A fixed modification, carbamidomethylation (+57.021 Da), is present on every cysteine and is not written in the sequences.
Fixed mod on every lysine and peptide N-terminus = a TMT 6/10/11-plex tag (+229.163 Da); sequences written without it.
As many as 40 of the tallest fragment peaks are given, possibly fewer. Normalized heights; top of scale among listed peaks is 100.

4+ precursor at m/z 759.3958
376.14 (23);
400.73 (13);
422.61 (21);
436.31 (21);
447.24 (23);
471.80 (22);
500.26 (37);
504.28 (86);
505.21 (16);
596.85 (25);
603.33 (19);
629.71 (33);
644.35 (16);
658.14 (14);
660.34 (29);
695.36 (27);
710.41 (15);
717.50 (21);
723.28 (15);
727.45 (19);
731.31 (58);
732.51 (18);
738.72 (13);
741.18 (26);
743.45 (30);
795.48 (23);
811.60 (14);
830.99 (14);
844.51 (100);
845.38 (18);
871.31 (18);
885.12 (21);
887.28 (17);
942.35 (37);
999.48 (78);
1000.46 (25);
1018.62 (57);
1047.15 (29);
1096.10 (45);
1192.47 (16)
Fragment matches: 376.14 [y1] | 422.61 [y7^2+] | 447.24 [y2] | 500.26 [b10^2+] | 504.28 [y3] | 505.21 [y3 M+1] | 603.33 [y4] | 629.71 [y11^2+] | 644.35 [b5] | 731.31 [y6] | 732.51 [y6 M+1] | 743.45 [b6] | 844.51 [y7] | 845.38 [y7 M+1] | 871.31 [b8] | 885.12 [y17^2+] | 942.35 [b9] | 999.48 [b10] | 1000.46 [b10 M+1] | 1018.62 [y20^2+] | 1047.15 [y21^2+] | 1096.10 [b23^2+] | 1192.47 [b12-NH3]
Proposed sequence: GNDGAVGAAGPP[+15.9949]GPTGPTGPP[+15.9949]GFP[+15.9949]GAVGAK (doubtful); or GNDGAVGAAGP[+15.9949]PGPTGPTGPP[+15.9949]GFP[+15.9949]GAVGAK (doubtful)
Precursor neutral mass: 3033.554 Da

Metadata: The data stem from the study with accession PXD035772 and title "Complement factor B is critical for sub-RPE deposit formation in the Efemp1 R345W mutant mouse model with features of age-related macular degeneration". Source organism: Mus musculus. Proteolysis: trypsin. The measurements used Orbitrap Fusion Lumos as the mass spectrometer and CID for fragmentation. Fragment m/z values are accurate only to about 0.5.